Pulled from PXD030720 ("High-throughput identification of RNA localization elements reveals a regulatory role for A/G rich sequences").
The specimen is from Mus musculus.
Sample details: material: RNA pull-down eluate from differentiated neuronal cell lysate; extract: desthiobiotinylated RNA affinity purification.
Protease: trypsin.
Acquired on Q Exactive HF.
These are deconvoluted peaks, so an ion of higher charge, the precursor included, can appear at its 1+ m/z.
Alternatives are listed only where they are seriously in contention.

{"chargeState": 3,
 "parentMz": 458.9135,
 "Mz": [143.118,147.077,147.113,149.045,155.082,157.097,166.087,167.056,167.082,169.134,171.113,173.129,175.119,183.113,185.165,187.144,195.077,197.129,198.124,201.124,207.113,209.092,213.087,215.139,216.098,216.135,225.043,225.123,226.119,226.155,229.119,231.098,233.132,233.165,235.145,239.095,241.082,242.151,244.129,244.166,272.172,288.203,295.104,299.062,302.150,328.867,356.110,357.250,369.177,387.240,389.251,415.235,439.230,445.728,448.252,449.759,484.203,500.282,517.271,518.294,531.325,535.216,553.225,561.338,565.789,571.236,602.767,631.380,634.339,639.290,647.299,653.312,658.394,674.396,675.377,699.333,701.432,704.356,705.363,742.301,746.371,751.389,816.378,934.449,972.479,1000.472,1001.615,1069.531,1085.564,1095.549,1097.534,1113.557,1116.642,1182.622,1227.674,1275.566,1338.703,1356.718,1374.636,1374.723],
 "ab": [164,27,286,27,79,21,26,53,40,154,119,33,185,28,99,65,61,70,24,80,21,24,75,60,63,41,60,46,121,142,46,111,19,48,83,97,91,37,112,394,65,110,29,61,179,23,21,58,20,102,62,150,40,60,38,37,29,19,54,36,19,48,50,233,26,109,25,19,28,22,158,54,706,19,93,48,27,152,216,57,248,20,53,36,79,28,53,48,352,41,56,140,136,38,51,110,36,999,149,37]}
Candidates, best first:
1. EEDKSKPGFLPK (99%)
Monoisotopic mass: 1373.7191 Da
Mass error: -0.3 ppm
Intensity explained: 32%
Organism: Mus musculus
Fragment matches: 147.11 y1; 244.17 y2; 357.25 y3; 561.34 y5; 658.39 y6; 1001.62 y9; 1116.64 y10; 226.16 y2-H2O; 1227.67 y11-H2O; 241.08 b2-H2O; 356.11 b3-H2O; 484.20 b4-H2O; 571.24 b5-H2O; 699.33 b6-H2O; 1000.47 b9-H2O; 1113.56 b10-H2O; 231.10 a2; 1374.72 precursor; 302.15 int(PGF); 415.24 int(PGFL)